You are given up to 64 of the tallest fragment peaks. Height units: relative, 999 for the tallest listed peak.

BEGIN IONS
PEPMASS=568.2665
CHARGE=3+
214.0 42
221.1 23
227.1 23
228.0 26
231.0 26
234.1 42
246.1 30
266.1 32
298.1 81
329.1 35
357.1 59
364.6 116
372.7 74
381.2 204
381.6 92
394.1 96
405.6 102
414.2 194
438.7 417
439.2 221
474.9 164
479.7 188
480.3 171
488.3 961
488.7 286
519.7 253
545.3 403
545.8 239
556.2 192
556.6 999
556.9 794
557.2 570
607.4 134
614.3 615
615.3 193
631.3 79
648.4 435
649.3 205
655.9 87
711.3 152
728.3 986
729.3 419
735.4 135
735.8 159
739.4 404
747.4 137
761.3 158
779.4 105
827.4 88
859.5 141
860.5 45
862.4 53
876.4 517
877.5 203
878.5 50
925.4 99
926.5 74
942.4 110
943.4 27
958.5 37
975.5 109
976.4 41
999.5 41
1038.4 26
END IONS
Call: QHPDAVLDVNGYC[+57.0215]SK (prob. 0.99)
Chemical formula: C72H111N21O25S
Calculated monoisotopic mass: 1701.7781 Da
Precursor neutral mass: 1701.778 Da
Residues the ladder does not order: Q1-H2, P3-V6, S14-K15
Peak labels: y6 (728.3), b9(2+) (488.3), y5 (614.3), y4 (557.2), b8 (876.4), b6 (648.4), y6 M+1 (729.3), b8(2+) (438.7), b10(2+) (545.3), b6 M+1 (649.3), b7(2+) (381.2), b8 M+1 (877.5), y7(2+) (414.2), y5 M+1 (615.3), b9-NH3(2+) or b9-H2O(2+) (479.7), b7 (761.3), y6-NH3 (711.3), b13(2+) (735.4), y6(2+) (364.6), y8 (942.4), b9 (975.5), y8-NH3 (925.4), y3 (394.1), y7 (827.4), b6-NH3 (631.3), y8-NH3 M+1 (926.5), y2 (234.1), b9 M+1 (976.4), b9-NH3 (958.5), b2 (266.1), y8 M+1 (943.4)

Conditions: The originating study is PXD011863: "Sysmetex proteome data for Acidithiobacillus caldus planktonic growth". Sample origin: Acidithiobacillus caldus. Sample details: material: planktonic cells. The sample was digested using trypsin. The mass spectrometer used for acquisition was LTQ Orbitrap Elite. The fragment scans are low resolution (about ±0.5 m/z).